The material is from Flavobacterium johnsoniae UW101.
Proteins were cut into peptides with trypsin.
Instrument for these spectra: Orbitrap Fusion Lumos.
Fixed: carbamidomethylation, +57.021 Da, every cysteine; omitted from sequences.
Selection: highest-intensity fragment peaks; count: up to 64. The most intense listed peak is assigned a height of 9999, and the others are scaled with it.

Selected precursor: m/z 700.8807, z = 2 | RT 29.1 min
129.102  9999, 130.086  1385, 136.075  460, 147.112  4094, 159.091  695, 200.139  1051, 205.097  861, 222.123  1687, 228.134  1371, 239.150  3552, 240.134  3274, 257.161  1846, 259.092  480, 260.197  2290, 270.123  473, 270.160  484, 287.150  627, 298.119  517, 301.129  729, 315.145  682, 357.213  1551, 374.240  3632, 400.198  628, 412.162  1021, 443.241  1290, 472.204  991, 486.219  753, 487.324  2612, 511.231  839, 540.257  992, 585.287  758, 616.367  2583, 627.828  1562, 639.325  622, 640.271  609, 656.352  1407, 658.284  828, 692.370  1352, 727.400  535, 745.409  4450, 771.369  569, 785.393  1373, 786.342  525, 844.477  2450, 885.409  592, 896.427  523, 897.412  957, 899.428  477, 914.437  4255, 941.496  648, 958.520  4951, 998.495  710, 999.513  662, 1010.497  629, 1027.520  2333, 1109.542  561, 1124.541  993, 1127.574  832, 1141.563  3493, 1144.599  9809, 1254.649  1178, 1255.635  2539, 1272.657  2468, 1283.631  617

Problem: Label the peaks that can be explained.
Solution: 147.112 [y1 +K] | 260.197 [y2 +I] | 374.240 [y3 +N] | 487.324 [y4 +I] | 616.367 [y5 +E] | 745.409 [y6 +E] | 844.477 [y7 +V] | 958.520 [y8 +N] | 1144.599 [y9 +W] | 1272.657 [y10 +Q] | 257.161 [b2 +KQ] | 443.241 [b3 +W] | 656.352 [b5 +NV] | 785.393 [b6 +E] | 914.437 [b7 +E] | 1027.520 [b8 +I] | 1141.563 [b9 +N] | 1254.649 [b10 +I] | 627.828 [b10(2+)] | 129.102 [y1-H2O] | 130.086 [y1-NH3] | 357.213 [y3-NH3] | 727.400 [y6-H2O] | 941.496 [y8-NH3] | 1127.574 [y9-NH3] | 1255.635 [y10-NH3] | 239.150 [b2-H2O] | 240.134 [b2-NH3] | 540.257 [b4-NH3] | 639.325 [b5-NH3] | 896.427 [b7-H2O] | 897.412 [b7-NH3] | 1010.497 [b8-NH3] | 1124.541 [b9-NH3] | 692.370 [p-NH3(2+)] | 200.139 [IN-CO internal] | 228.134 [IN internal] | 259.092 [EE internal] | 287.150 [QW-CO internal] | 301.129 [WN internal] | 315.145 [QW internal] | 400.198 [WNV internal] | 472.204 [NVEE internal] | 486.219 [EEIN internal] | 159.091 [Imm-W]

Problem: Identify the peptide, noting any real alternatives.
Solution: KQWNVEEINIK [very strong, 99%]

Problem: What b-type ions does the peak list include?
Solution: b2, b3, b5, b6, b7, b8, b9 and b10.

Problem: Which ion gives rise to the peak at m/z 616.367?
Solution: m/z 616.367 is assigned as y5, that is, the last 5 residues (EINIK), charge 1+.